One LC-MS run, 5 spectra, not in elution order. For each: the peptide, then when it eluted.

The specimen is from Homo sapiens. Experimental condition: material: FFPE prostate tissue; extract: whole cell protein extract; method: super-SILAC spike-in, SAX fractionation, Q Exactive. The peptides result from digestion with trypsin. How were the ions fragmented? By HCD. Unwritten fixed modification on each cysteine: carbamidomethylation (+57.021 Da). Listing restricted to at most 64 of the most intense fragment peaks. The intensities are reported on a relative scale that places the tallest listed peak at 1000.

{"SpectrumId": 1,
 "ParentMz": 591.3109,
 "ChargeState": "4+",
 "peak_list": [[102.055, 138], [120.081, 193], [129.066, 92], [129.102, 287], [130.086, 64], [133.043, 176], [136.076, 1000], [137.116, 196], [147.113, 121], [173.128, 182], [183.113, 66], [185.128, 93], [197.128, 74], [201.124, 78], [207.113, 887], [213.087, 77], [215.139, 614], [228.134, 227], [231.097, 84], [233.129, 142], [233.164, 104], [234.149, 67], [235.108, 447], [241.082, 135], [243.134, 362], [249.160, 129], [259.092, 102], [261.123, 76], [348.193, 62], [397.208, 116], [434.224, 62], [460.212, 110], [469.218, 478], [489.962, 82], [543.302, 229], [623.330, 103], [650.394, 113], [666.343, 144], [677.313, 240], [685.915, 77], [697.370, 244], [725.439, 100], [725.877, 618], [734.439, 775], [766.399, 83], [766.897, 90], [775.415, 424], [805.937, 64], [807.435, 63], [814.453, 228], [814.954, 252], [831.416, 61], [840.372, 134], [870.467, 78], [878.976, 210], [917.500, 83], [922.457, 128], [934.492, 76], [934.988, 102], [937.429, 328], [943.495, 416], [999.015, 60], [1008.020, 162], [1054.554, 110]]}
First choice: AYLEEECPATLRKYLKYSK (very high, 99%)
Annotated peaks: immonium E 102.055; y1-H2O 129.102; y1-NH3 130.086; immonium C(cam) 133.043; immonium Y 136.076; y1 147.113; int(TL-H2O) 197.128; a2 207.113; int(TL) 215.139; int(EE-CO) 231.097; y2 234.149; b2 235.108; int(EE-H2O) 241.082; int(LE) 243.134; int(EE) 259.092; b3 348.193; y3 397.208; y12³⁺ 489.962; y13³⁺ 543.302; y10²⁺ 650.394; y11²⁺ 685.915; y12-H2O²⁺ 725.439; y12²⁺ 734.439; y13-NH3²⁺ 805.937; y13²⁺ 814.453; y13²⁺ isotope 814.954; y14-NH3²⁺ 870.467; y14²⁺ 878.976; y15-H2O²⁺ 934.492; y15-NH3²⁺ 934.988; y15²⁺ 943.495; y16-H2O²⁺ 999.015; y16²⁺ 1008.020
Recorded at 99.7 min

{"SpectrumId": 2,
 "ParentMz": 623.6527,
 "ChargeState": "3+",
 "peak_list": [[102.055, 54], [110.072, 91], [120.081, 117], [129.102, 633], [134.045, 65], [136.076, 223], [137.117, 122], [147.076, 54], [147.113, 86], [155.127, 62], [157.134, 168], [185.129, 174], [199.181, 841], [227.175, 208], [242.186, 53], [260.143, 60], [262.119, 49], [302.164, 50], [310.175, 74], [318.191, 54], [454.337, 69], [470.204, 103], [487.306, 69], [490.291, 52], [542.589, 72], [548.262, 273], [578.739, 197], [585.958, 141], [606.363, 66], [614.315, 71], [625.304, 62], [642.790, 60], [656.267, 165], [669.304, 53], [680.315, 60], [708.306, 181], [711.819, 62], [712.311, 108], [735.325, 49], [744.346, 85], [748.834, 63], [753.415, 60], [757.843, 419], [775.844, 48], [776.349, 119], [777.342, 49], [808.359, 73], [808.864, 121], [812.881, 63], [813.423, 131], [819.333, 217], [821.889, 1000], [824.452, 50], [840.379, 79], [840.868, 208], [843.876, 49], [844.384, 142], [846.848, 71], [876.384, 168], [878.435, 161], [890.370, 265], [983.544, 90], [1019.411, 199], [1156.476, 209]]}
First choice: IIKVMKHEAYGECYK (very high, 99%)
Annotated peaks: immonium E 102.055; immonium H 110.072; y1-H2O 129.102; immonium Y 136.076; y2-NH3²⁺ 147.076; y1 147.113; a2 199.181; b2 227.175; int(IK) 242.186; int(MK) 260.143; y2 310.175; b4 454.337; y3 470.204; int(KVMK) 487.306; b8²⁺ 490.291; y13³⁺ 548.262; y9²⁺ 578.739; y14³⁺ 585.958; y10²⁺ 642.790; y5 656.267; y11²⁺ 708.306; y12-H2O²⁺ 748.834; y12²⁺ 757.843; y13-H2O²⁺ 812.881; y6 819.333; y13²⁺ 821.889; y14²⁺ 878.435; y7 890.370; y8 1019.411; y9 1156.476
Recorded at 58.0 min

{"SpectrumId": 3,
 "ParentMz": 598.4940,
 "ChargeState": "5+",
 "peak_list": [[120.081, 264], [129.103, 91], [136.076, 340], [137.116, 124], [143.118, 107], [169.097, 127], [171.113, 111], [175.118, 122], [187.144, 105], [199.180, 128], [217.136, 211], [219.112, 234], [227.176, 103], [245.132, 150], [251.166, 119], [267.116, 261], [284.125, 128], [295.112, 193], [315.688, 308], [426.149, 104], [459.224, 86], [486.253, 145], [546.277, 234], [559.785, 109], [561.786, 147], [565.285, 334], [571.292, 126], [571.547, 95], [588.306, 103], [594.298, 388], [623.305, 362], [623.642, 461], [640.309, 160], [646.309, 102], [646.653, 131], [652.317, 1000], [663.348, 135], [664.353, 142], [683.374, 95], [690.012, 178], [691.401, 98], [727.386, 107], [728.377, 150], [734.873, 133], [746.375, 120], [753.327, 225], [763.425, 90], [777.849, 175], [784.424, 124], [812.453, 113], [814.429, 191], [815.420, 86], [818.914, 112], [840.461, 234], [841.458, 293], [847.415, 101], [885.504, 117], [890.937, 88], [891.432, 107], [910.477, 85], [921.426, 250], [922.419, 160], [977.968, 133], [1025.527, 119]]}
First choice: YMMIVDPAISSSGPAGSYRPYDEGLRR (very high, 99%)
Annotated peaks: immonium Y 136.076; int(GL-CO) 143.118; int(PA) 169.097; int(GL) 171.113; y1 175.118; int(MI-CO) 217.136; int(MI) 245.132; y4²⁺ 251.166; a2 267.116; int(DPA) 284.125; b2 295.112; y5²⁺ 315.688; b3 426.149; int(MIVD) 459.224; y14³⁺ 546.277; y15³⁺ 565.285; y16³⁺ 594.298; y17³⁺ 623.305; y17³⁺ isotope 623.642; y18³⁺ 652.317; y19³⁺ 690.012; y6-H2O 727.386; y6-NH3 728.377; y12²⁺ 734.873; b6 753.327; y14²⁺ 818.914; y15²⁺ 847.415; y16²⁺ 890.937; y7-NH3 891.432; b8 921.426; y18²⁺ 977.968
Recorded at 126.9 min

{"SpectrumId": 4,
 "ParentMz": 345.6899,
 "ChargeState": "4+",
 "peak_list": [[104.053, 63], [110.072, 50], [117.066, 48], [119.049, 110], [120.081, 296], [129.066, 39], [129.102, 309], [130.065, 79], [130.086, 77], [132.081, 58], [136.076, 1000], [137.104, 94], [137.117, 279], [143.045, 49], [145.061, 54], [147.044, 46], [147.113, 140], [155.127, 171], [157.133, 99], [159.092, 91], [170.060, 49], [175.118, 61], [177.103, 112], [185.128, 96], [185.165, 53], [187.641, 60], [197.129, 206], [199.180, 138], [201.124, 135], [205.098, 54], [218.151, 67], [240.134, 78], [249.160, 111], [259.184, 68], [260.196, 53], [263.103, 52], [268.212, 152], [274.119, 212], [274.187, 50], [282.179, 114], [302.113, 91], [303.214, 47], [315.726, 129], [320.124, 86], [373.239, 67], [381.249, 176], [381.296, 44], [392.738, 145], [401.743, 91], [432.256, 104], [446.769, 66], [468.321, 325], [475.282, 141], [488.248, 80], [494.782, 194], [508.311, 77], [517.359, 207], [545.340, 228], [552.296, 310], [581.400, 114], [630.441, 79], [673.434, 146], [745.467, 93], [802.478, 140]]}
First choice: YIDWEKLERK (very high, 99%)
Annotated peaks: y1-H2O 129.102; y1-NH3 130.086; immonium Y 136.076; y1 147.113; immonium W 159.092; a2 249.160; y2 303.214; y6-H2O²⁺ 392.738; y6²⁺ 401.743; y3 432.256; y7²⁺ 494.782; y4 545.340; y8²⁺ 552.296; y5 673.434; y6 802.478
Recorded at 85.9 min

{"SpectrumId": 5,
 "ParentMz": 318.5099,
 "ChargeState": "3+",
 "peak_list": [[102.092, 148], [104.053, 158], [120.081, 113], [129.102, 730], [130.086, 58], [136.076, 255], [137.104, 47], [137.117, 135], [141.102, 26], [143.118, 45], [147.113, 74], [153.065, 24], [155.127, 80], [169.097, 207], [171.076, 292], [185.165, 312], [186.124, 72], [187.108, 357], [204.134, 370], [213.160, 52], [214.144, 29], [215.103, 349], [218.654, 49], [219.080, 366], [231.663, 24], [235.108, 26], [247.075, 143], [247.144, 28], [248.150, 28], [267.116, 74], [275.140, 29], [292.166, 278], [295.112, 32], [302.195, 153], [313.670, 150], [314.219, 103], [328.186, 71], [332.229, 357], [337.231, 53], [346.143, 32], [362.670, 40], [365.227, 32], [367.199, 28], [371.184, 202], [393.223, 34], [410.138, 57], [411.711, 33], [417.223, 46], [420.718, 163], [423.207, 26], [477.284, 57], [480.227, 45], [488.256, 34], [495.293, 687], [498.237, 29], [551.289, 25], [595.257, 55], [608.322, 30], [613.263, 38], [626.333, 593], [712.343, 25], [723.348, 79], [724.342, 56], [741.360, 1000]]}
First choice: IVDMYKGK (very high, 99%)
Annotated peaks: immonium M 104.053; y1-H2O 129.102; y1-NH3 130.086; immonium Y 136.076; y1 147.113; a2 185.165; y2-H2O 186.124; y2-NH3 187.108; y2 204.134; b2 213.160; int(VD) 215.103; int(DM-CO) 219.080; int(DM) 247.075; y4²⁺ 248.150; int(MY-CO) 267.116; int(YK) 292.166; int(MY) 295.112; y5²⁺ 313.670; y3-H2O 314.219; b3 328.186; y3 332.229; int(VDM) 346.143; y6-NH3²⁺ 362.670; y6²⁺ 371.184; int(DMY) 410.138; y7-H2O²⁺ 411.711; y7²⁺ 420.718; int(MYK) 423.207; y4-H2O 477.284; int(MYKG) 480.227; y4 495.293; y5 626.333; y6-H2O 723.348; y6 741.360
Recorded at 50.8 min